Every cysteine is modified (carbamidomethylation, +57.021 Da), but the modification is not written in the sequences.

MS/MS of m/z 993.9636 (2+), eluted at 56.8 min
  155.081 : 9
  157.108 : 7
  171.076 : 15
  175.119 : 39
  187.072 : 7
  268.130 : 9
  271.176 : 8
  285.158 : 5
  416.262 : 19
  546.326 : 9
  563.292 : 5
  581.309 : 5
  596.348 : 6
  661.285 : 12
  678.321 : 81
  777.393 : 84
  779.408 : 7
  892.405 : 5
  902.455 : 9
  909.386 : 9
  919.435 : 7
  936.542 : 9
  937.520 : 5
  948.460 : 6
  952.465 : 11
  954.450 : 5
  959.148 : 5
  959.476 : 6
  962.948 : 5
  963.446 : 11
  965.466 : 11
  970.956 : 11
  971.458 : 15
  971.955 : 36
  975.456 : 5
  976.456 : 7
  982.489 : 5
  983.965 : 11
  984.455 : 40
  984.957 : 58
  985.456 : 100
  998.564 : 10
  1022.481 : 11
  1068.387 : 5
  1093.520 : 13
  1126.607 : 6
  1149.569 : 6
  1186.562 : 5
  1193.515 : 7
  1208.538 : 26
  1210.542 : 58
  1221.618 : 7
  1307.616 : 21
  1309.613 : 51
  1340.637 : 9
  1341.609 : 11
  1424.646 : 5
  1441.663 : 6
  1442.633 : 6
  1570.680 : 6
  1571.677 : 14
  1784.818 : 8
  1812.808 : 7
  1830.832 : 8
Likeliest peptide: AGMKTASGDYIDSSWELR (55%)
Annotation:
mz,ion
157.108,y1-H2O
175.119,y1
271.176,y2-NH3
777.393,y6
892.405,y7
984.957,precursor-H2O²⁺
985.456,precursor-NH3²⁺
1193.515,b12-NH3
1210.542,b12
1570.680,b15
1784.818,a17
1812.808,b17

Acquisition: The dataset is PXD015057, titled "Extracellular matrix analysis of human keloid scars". The specimen is from Homo sapiens. Conditions of this sample: material: dermis (de-epithelialized skin); extract: 4 M guanidine hydrochloride (integral ECM fraction). Proteolysis was carried out with trypsin. The measurements were made on Q Exactive.